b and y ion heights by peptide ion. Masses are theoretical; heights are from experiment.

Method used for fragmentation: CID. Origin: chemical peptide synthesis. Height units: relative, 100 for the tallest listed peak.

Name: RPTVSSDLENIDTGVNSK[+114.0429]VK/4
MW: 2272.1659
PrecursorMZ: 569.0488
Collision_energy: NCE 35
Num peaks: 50
227.642 2 b4^2
244.663 1 y3^2
246.181 2 y2
254.161 5 b2
263.492 6 y6^3
271.158 5 b5^2
314.674 4 b6^2
345.201 3 y5^2
355.209 3 b3
372.188 16 b7^2
394.735 2 y6^2
423.246 5 y7^2
428.730 38 b8^2
430.233 10 y11^3
454.277 22 b4
473.769 12 y8^2
488.319 4 y3
493.251 39 b9^2
510.942 25 y13^3
531.283 44 y9^2
541.309 23 b5
549.285 36 y14^3
550.273 50 b10^2
575.351 1 y4
578.295 4 y15^3
587.825 11 y10^2
606.815 24 b11^2
628.341 6 b6
640.329 3 y17^3
644.846 49 y11^2
664.328 3 b12^2
674.011 7 y18^3
676.671 3 b18^3
689.394 8 y5
706.362 3 y19^3
709.368 100 y12^2
714.852 6 b13^2
743.368 26 b7
765.910 29 y13^2
788.462 2 y6
792.897 2 b15^2
823.423 15 y14^2
845.484 2 y7
856.452 5 b8
866.939 10 y15^2
893.434 3 b17^2
910.455 5 y16^2
946.532 1 y8
985.495 1 b9
1061.559 1 y9

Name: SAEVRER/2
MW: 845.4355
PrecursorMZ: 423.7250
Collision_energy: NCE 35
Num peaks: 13
159.076 12 b2
175.119 28 y1
280.169 100 y4^2
288.119 9 b3
304.162 9 y2
344.690 9 y5^2
380.209 8 y6^2
387.187 2 b4
460.263 3 y3
543.289 12 b5
559.331 3 y4
672.331 35 b6
688.374 3 y5

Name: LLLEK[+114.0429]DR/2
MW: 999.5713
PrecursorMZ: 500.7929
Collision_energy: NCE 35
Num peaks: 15
175.119 4 y1
227.175 37 b2
290.146 8 y2
331.167 2 y4^2
340.259 8 b3
356.224 2 b5^2
387.709 68 y5^2
444.251 31 y6^2
469.302 8 b4
532.284 26 y3
661.326 43 y4
711.440 6 b5
774.410 100 y5
826.467 4 b6
887.495 4 y6

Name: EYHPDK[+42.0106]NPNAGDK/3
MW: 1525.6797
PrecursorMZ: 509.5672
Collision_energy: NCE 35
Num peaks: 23
147.113 1 y1
301.151 90 y6^2
319.161 8 y3
358.172 11 y7^2
390.198 18 y4
406.682 3 b6^2
430.172 3 b3
443.225 8 y8^2
463.704 19 b7^2
500.738 20 y9^2
504.241 13 y5
549.265 6 y10^2
569.252 3 b9^2
601.294 100 y6
604.770 2 b10^2
617.794 2 y11^2
633.281 4 b11^2
642.252 9 b5
690.794 7 b12^2
699.326 6 y12^2
715.337 14 y7
812.357 2 b6
926.400 7 b7

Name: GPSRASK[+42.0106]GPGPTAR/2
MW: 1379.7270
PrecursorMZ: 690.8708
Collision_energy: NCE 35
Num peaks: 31
242.114 3 b3
246.156 7 y2
347.204 3 y3
363.698 3 b7^2
392.209 7 b8^2
398.215 25 b4
444.257 15 y4
456.749 1 y9^2
469.252 10 b5
492.267 2 y10^2
501.278 9 y5
517.773 3 b11^2
556.284 11 b6
568.296 4 b12^2
570.318 15 y11^2
598.331 57 y6
603.815 10 b13^2
613.834 15 y12^2
655.352 100 y7
662.360 11 y13^2
726.389 58 b7
783.411 53 b8
825.458 35 y8
880.464 8 b9
912.490 62 y9
937.485 52 b10
983.527 97 y10
1034.538 2 b11
1135.585 13 b12
1139.628 1 y11
1206.623 43 b13

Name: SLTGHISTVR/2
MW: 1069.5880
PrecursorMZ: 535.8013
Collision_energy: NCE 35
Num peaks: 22
175.119 37 y1
201.123 10 b2
274.187 3 y2
288.179 23 y5^2
302.171 4 b3
348.687 3 b7^2
356.709 42 y6^2
359.193 67 b4
375.235 7 y3
385.219 20 y7^2
435.743 100 y8^2
462.267 53 y4
492.285 11 y9^2
496.251 17 b5
575.351 46 y5
609.336 16 b6
696.367 4 b7
712.410 27 y6
769.432 31 y7
797.415 1 b8
870.479 32 y8
896.484 17 b9